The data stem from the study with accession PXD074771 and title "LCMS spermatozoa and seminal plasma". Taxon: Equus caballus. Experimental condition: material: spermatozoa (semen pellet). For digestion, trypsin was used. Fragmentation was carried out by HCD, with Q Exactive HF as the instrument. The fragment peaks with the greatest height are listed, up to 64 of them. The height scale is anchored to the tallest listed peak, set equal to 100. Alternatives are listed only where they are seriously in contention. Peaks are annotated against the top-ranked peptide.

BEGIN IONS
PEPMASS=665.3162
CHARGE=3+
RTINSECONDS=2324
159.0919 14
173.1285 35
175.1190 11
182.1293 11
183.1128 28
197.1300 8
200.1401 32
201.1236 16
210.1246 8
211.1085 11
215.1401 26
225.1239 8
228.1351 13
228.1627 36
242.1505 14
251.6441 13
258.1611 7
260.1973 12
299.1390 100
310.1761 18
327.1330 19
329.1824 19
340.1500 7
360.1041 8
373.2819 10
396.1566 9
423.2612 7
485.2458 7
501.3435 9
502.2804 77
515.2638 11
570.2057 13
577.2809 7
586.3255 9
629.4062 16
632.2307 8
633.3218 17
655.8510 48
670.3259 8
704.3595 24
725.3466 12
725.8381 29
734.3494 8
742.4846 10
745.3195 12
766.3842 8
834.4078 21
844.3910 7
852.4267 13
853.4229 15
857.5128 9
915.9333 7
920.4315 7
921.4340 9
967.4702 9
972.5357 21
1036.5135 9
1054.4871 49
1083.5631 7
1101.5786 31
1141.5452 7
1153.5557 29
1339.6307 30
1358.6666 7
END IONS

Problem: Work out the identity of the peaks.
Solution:
310.1761: y2+ +YK
423.2612: y3+ +L
586.3255: y4+ +Y
852.4267: y6+ +HE
1054.4871: y8+ +SD
1153.5557: y9+ +V
577.2809: y9++
1339.6307: y10+ +W
670.3259: y10++
734.3494: y11++ +Q
834.4078: y13++ +SL
915.9333: y14++ +Y
327.1330: b2+ +YY
725.3466: y11-H2O++
725.8381: y11-NH3++
396.1566: b3-H2O+
299.1390: a2+
329.1824: internal SLQ
515.2638: internal SLQW
159.0919: immonium W

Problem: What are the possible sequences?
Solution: YYSLQWVSDHEYLYK
Confidence: high
Probable second peptide in the scan: QVEDDIQQLLK (2+, m/z 664.86): b2+ 228.1351, y2+ 260.1973, y3+ 373.2819, y4+ 501.3435, y6+ 742.4846, y7+ 857.5128, y8+ 972.5357, y9+ 1101.5786